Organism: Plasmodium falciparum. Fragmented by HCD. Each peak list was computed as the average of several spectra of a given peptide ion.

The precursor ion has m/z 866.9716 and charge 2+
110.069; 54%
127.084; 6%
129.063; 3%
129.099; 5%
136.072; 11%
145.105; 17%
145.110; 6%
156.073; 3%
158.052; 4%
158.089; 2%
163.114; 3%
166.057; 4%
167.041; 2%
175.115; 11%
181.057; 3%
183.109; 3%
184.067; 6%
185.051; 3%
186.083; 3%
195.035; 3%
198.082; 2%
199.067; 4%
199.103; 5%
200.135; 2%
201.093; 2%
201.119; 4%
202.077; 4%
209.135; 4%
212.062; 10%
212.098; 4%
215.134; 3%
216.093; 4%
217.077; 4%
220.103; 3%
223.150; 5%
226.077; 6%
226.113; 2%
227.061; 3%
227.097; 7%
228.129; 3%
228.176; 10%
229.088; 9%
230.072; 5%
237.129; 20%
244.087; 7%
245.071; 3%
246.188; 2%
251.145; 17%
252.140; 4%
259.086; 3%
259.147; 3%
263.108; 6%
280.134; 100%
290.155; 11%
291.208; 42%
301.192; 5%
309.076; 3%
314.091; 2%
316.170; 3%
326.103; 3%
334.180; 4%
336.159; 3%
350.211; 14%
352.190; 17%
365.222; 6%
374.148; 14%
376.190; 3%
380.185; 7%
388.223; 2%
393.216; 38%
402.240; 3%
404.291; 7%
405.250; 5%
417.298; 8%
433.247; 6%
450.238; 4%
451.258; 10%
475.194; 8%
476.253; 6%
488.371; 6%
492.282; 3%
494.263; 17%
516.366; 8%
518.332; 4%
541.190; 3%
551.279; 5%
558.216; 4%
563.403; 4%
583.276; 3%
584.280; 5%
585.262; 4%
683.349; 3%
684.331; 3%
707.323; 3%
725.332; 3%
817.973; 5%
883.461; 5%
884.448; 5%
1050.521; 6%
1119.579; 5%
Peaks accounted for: 291.208 y1; 404.291 y2; 518.332 y3; 417.298 b1; 516.366 b2; 451.258 b6^2; 1119.579 y9-98; 488.371 a2; 817.973 parent-98^2; 145.105 tag ion
Possible sequences:
  (itraq4)-K(itraq4)VPSNSS(ph)FNIK(itraq4), probability 0.45
  (itraq4)-K(itraq4)VPS(ph)NSSFNIK(itraq4), probability 0.30
  (itraq4)-K(itraq4)VPSNS(ph)SFNIK(itraq4), probability 0.10
Same sequence; the site is what is uncertain.